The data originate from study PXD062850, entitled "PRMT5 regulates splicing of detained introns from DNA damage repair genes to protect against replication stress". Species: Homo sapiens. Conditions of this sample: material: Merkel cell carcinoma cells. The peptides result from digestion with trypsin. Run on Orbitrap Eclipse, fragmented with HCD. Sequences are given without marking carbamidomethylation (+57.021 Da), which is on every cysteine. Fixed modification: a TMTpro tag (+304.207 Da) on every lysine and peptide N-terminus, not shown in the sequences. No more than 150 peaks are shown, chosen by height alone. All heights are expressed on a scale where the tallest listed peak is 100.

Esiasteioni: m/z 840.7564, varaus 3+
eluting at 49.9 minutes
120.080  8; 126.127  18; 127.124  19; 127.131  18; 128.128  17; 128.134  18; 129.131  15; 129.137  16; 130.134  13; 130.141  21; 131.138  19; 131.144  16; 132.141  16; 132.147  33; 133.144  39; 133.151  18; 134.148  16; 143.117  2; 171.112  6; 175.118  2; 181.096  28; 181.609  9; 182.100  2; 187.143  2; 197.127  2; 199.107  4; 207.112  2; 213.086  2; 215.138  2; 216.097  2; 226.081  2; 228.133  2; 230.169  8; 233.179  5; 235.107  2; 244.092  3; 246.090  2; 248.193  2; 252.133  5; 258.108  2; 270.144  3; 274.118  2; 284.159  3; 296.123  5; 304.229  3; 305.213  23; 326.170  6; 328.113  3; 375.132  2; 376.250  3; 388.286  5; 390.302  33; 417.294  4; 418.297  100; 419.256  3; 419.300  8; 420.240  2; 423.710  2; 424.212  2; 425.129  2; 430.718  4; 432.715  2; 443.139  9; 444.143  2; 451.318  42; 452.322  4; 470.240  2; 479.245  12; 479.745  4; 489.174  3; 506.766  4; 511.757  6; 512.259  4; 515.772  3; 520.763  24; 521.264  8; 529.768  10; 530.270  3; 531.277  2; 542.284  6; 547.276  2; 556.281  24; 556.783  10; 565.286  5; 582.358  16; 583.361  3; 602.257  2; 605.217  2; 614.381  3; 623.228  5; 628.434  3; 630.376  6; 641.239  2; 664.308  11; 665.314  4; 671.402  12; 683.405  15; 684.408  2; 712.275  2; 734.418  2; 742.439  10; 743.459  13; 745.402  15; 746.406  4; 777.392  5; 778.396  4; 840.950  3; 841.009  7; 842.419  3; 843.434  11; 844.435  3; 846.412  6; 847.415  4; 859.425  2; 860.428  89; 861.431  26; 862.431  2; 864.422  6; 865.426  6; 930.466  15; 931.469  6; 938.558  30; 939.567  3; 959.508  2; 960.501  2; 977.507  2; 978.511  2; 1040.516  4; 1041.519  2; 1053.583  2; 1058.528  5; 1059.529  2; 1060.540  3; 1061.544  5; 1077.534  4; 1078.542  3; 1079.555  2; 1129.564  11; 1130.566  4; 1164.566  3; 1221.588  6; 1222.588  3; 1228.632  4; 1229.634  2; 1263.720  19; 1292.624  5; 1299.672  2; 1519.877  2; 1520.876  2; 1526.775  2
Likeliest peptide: LPDDDPTAVAGSFSCTMK [high]
Chemical formula: C96[13C]14H176N22[15N]4O36S2
Monoisotopic mass: 2519.2533 Da
Mass error: -2.4 ppm
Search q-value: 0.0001
Precursor neutral mass: 2519.247 Da
Assigned peaks: 120.080 [imm(F)], 126.127 [tag reporter], 127.124 [tag reporter], 127.131 [tag reporter], 128.128 [tag reporter], 128.134 [tag reporter], 129.131 [tag reporter], 129.137 [tag reporter], 130.134 [tag reporter], 130.141 [tag reporter], 131.138 [tag reporter], 131.144 [tag reporter], 132.141 [tag reporter], 132.147 [tag reporter], 133.144 [tag reporter], 133.151 [tag reporter], 134.148 [tag reporter], 143.117 [AV-28 internal], 171.112 [AV internal], 181.096 [PT-18 internal], 182.100 [PT-18 internal iso1], 199.107 [PT internal], 207.112 [SF-28 internal], 213.086 [PD internal], 216.097 [AGS internal], 228.133 [VAG internal], 235.107 [SF internal], 252.133 [PTA-18 internal], 270.144 [PTA internal], 305.213 [intact tag], 328.113 [PDD internal], 390.302 [a1], 418.297 [b1], 419.300 [b1 iso1], 443.139 [PDDD internal], 444.143 [PDDD internal iso1], 451.318 [y1], 452.322 [y1 iso1], 582.358 [y2], 583.361 [y2 iso1], 630.376 [b3], 641.239 [PDDDPT internal], 683.405 [y3], 684.408 [y3 iso1], 745.402 [b4], 746.406 [b4 iso1], 842.419 [b5-18], 843.434 [y4], 844.435 [y4 iso1], 860.428 [b5], 861.431 [b5 iso1], 862.431 [b5 iso2], 930.466 [y5], 931.469 [y5 iso1], 1040.516 [b7-18], 1041.519 [b7-18 iso1], 1058.528 [b7], 1059.529 [b7 iso1], 1060.540 [b7 iso2], 1077.534 [y6], 1078.542 [y6 iso1], 1129.564 [b8], 1130.566 [b8 iso1], 1164.566 [y7], 1221.588 [y8], 1222.588 [y8 iso1], 1228.632 [b9], 1229.634 [b9 iso1], 1292.624 [y9], 1299.672 [b10]